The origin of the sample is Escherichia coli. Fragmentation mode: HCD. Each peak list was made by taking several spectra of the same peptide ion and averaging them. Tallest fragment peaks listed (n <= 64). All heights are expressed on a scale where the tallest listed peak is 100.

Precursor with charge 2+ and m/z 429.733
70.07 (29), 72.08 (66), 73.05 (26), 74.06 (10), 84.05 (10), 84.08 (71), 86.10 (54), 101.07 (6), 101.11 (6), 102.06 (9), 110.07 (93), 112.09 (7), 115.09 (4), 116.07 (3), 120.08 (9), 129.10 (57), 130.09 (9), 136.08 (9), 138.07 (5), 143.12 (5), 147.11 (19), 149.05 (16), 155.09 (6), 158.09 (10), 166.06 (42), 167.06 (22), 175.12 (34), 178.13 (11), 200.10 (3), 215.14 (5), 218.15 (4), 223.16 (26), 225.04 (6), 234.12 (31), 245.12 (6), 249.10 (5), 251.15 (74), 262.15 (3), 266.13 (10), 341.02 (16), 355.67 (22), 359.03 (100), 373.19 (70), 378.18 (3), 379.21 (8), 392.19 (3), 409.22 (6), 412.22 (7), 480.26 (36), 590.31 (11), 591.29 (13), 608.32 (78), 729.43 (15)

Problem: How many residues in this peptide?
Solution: A total of 7 residues.

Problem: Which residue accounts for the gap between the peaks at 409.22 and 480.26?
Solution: The gap amounts to 71.04; the matching residue is alanine (A) at residue mass 71.04.

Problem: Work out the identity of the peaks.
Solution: imm Q-NH3 = 84.05, imm L/I = 86.10, imm Q = 101.07, imm H = 110.07, imm R-NH3 = 112.09, imm F = 120.08, y1-NH3+ = 158.09, y1+ = 175.12, internal-QA = 200.10, a2+ = 223.16, y2-NH3+ = 245.12, b2+ = 251.15, y2+ = 262.15, internal-HQ = 266.13, y6++ = 373.19, b3+ = 379.21, y3-NH3+ = 392.19, y3+ = 409.22, y4+ = 480.26, y5-H2O+ = 590.31, y5-NH3+ = 591.29, y5+ = 608.32

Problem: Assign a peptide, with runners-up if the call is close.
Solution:
1. LHQAFSR (prob. 99%)

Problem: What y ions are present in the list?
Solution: y1, y2, y3, y4, y5 and y6.

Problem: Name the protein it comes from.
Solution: Chromosome partition protein MukB (mukB, P22523), residues 814 to 820.

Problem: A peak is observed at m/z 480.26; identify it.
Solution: m/z 480.26 is labelled y4+, which refers to the last 4 residues (AFSR), charge 1+.